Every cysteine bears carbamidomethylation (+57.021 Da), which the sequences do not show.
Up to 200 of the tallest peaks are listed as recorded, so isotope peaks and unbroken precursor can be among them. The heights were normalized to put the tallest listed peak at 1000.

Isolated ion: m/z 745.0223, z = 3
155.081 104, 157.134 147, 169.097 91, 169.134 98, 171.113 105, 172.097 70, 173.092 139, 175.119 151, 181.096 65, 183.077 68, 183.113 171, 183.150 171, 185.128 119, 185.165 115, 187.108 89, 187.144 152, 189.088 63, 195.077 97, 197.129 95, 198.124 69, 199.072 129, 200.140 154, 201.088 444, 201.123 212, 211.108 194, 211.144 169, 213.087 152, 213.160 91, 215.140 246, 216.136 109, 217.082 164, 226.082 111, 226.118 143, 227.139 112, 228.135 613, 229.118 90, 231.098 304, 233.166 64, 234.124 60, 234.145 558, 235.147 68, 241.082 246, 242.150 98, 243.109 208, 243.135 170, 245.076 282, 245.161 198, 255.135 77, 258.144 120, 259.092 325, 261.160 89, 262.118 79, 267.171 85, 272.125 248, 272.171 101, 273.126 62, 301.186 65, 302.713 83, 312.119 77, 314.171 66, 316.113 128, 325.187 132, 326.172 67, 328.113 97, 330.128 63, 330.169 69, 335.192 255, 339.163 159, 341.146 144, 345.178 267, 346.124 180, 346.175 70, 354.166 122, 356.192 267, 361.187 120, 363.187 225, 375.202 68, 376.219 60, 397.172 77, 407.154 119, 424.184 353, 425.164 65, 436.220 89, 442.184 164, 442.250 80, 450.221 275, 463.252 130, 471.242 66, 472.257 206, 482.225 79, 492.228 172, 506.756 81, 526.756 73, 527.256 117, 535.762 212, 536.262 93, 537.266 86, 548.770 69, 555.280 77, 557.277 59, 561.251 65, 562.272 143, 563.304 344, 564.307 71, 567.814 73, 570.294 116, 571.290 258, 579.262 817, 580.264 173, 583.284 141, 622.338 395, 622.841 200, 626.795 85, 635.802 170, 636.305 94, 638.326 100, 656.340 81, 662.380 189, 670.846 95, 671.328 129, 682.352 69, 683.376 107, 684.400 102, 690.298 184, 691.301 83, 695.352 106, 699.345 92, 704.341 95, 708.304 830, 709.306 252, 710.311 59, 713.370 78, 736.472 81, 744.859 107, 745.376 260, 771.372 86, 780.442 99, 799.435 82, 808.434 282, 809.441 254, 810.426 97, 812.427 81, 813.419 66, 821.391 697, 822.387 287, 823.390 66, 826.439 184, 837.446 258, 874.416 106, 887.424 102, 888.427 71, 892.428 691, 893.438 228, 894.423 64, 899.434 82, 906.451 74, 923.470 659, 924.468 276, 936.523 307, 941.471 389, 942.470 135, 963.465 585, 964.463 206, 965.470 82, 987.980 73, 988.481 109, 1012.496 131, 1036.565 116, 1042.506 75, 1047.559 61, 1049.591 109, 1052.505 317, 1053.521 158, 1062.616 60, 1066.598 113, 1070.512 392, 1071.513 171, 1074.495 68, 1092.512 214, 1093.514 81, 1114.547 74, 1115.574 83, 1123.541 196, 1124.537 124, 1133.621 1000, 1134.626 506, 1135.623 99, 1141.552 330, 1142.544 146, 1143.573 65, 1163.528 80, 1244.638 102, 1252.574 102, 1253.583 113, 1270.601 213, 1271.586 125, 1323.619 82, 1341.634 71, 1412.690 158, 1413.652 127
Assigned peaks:
y(2)	234.145
y(3)	363.187
y(4)	492.228
y(5)	579.262
y(6)	708.304
y(7)	821.391
y(8)	892.428
y(9)	963.465
y(10)	1092.512
y(11)	1163.528
y(18) 2+	987.980
y(19) 2+	1052.505
b(2)	259.092
b(5)	656.340
b(6)	713.370
b(7)	826.439
b(8)	941.471
b(8) 2+	471.242
b(9)	1070.512
b(9) 2+	535.762
b(10)	1141.552
b(10) 2+	571.290
b(11)	1270.601
b(11) 2+	635.802
b(12)	1341.634
b(12) 2+	671.328
b(13)	1412.690
y(2)-H2O	216.136
y(3)-H2O	345.178
y(3)-H2O 2+	173.092
y(5)-H2O	561.251
y(6)-H2O	690.298
y(8)-H2O	874.416
y(10)-H2O	1074.495
b(2)-H2O	241.082
b(3)-H2O	354.166
b(4)-H2O	482.225
b(5)-H2O	638.326
b(6)-H2O	695.352
b(7)-H2O	808.434
b(8)-H2O	923.470
b(9)-H2O 2+	526.756
b(9)-NH3 2+	527.256
b(10)-H2O	1123.541
b(10)-H2O 2+	562.272
b(11)-H2O	1252.574
b(11)-NH3	1253.583
b(11)-H2O 2+	626.795
b(12)-H2O	1323.619
a(2)	231.098
internal AL-CO	157.134
internal GL	171.113
internal EA-H2O	183.077
internal AL	185.128
internal ES-CO	189.088
internal ES-H2O	199.072
internal EA	201.088
internal LD-CO	201.123
internal EL-CO	215.140
internal ES	217.082
internal LD	229.118
internal LQ	242.150
internal EL	243.135
internal DE	245.076
internal AEA	272.125
internal EAE-H2O	312.119
internal ALE	314.171
internal DEA	316.113
internal ESE-H2O	328.113
internal EAE	330.128
internal LES	330.169
internal ESE	346.124
y(2) M+1	235.147
internal AEA M+1	273.126
b(9) 2+ M+1	536.262
y(5) M+1	580.264
b(11) 2+ M+1	636.305
y(6)-H2O M+1	691.301
y(6) M+1	709.306
y(6) M+2	710.311
y(7) M+1	822.387
y(7) M+2	823.390
y(8) M+1	893.438
b(8)-H2O M+1	924.468
b(8) M+1	942.470
y(9) M+1	964.463
y(9) M+2	965.470
y(18) 2+ M+1	988.481
b(9) M+1	1071.513
y(10) M+1	1093.514
b(10)-H2O M+1	1124.537
Best hit: EELQRGLDEAEAALESEESK - 0.99
Chemical formula: C91H149N25O40; Share of listed intensity explained: 54%; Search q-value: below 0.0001; Protein: Myosin-2 (myo-2, P12845); Position in protein: 1554-1573; Taxon: Caenorhabditis elegans; Measured neutral mass: 2232.045 Da
Likely also present: LNQPINFVIDTSK, charge 2, m/z 744.91; its peaks: b(2) 228.135, y(3) 335.192, b(3) 356.192, y(4) 450.221, y(5) 563.304, y(7) 809.441, y(9) 1036.565, y(10) 1133.621

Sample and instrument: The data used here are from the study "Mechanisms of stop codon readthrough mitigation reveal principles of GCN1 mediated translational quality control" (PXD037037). The study covers Caenorhabditis elegans and Homo sapiens. Digestion of the proteins employed trypsin. The instrument in this experiment was Q Exactive HF; ions were fragmented by HCD.